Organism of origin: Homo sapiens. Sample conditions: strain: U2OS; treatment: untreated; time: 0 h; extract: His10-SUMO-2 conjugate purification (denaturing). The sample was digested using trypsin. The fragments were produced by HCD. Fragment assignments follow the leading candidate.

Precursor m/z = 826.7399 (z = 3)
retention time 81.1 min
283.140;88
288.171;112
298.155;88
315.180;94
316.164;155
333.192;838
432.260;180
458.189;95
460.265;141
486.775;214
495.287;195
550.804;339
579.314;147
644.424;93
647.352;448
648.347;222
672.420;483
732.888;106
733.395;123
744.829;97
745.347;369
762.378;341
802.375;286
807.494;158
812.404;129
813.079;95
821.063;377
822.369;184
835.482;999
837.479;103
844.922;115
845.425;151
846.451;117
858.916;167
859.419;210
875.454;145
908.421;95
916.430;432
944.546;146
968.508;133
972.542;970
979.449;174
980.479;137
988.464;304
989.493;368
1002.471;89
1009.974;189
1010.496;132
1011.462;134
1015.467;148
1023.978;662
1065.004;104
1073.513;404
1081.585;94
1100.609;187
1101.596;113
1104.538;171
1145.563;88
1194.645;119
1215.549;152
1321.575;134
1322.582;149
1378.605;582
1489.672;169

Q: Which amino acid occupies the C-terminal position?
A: Lysine [K].

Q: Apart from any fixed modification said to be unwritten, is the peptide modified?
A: Yes: carbamylation on the N-terminus and carbamidomethylation on C11.

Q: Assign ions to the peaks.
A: 333.19 is y2 +WK; 432.26 is y3 +V; 647.35 is y6 +SGA; 762.38 is y7 +D; 875.45 is y8 +I; 1104.54 is y10 +DN; 1321.58 is y12 +GC(cam); 1378.61 is y13 +G; 822.37 is y15²⁺ +HQ; 1009.97 is y18²⁺ +LVY; 460.27 is b3 +(carb)-LFR; 672.42 is b5 +LV; 835.48 is b6 +Y; 972.54 is b7 +H; 486.78 is b7²⁺; 1100.61 is b8 +Q; 550.80 is b8²⁺; 579.31 is b9²⁺ +G; 745.35 is b12²⁺ +GC(cam)D; 802.38 is b13²⁺ +N; 858.92 is b14²⁺ +I; 916.43 is b15²⁺ +D; 988.46 is b17²⁺ +SG; 1023.98 is b18²⁺ +A; 1073.51 is b19²⁺ +V; 315.18 is y2-H2O; 316.16 is y2-NH3; 744.83 is y14-H2O²⁺; 979.45 is b17-H2O²⁺; 1015.47 is b18-NH3²⁺; 1065.00 is b19-NH3²⁺; 644.42 is a5; 944.55 is a7; 821.06 is p-NH3³⁺; 458.19 is internal DNID; 859.42 is b14²⁺ isotope; 1322.58 is y12 isotope

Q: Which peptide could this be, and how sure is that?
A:
1. (carb)-LFRLVYHQGGC(cam)DNIDSGAVWK - 99%